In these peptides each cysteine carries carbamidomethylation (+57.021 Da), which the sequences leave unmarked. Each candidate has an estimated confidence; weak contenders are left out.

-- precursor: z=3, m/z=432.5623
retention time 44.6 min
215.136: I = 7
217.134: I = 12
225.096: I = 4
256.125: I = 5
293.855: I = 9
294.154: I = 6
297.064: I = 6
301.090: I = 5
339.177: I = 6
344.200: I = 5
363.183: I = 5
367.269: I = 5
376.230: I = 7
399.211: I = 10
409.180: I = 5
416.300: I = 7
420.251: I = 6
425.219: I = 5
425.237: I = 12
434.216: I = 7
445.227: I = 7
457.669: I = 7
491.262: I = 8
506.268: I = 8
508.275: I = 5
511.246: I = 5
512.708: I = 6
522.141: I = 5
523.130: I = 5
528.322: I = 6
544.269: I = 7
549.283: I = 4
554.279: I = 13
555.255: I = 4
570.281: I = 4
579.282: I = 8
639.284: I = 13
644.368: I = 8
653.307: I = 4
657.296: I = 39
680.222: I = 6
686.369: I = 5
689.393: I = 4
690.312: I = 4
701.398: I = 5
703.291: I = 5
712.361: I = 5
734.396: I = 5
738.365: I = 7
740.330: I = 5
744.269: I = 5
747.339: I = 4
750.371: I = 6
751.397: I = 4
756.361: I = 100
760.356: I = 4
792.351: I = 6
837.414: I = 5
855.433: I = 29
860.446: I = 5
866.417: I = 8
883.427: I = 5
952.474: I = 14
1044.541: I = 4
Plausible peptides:
1. MLVPVVEESHR (almost certain, 99%)
Elemental formula: C56H94N16O17S | Intensity explained: 46% | Cleavages seen: 5 of 10 | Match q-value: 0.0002 | From protein: Transporter, CPA2 family (SAMN05444388_11199, A0A1M5TER6) | Protein positions: 535-545 | Species: Flavobacterium johnsoniae
Matched peaks: 217.134 -> a2, 225.096 -> SH internal, 344.200 -> b3, 399.211 -> y3, 425.237 -> PVVE internal, 554.279 -> PVVEE internal, 639.284 -> y5-18, 657.296 -> y5, 756.361 -> y6, 837.414 -> y7-18, 855.433 -> y7, 952.474 -> y8

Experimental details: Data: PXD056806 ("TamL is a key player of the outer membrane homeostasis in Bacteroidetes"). Organism: Flavobacterium johnsoniae. The sample: medium: CYE medium. Digest: trypsin. MS used: timsTOF Pro.